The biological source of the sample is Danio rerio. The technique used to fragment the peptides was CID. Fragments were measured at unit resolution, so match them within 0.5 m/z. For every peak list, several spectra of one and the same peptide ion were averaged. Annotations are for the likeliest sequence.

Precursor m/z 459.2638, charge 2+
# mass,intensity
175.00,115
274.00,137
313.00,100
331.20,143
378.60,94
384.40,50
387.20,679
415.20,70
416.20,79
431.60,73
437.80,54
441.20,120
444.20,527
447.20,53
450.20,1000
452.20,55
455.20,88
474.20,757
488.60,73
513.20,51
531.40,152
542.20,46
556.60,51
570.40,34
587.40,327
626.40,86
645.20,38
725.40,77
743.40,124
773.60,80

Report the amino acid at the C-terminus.
R, arginine.

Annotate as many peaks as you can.
175.00 -> y1 +R | 274.00 -> y2 +V | 387.20 -> y3 +I | 474.20 -> y4 +S | 587.40 -> y5 +L | 773.60 -> y6 +W | 331.20 -> b3 +GSW | 444.20 -> b4 +L | 531.40 -> b5 +S | 743.40 -> b7 +IV | 570.40 -> y5-NH3 | 313.00 -> b3-H2O | 513.20 -> b5-H2O | 626.40 -> b6-H2O | 725.40 -> b7-H2O | 416.20 -> a4 | 450.20 -> precursor-H2O 2+

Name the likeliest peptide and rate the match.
{"GSWLSIVR": "99%"}

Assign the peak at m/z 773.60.
m/z 773.60 is assigned as y6, that is, the last 6 residues (WLSIVR), charge 1+.

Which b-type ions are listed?
b3, b4, b5 and b7.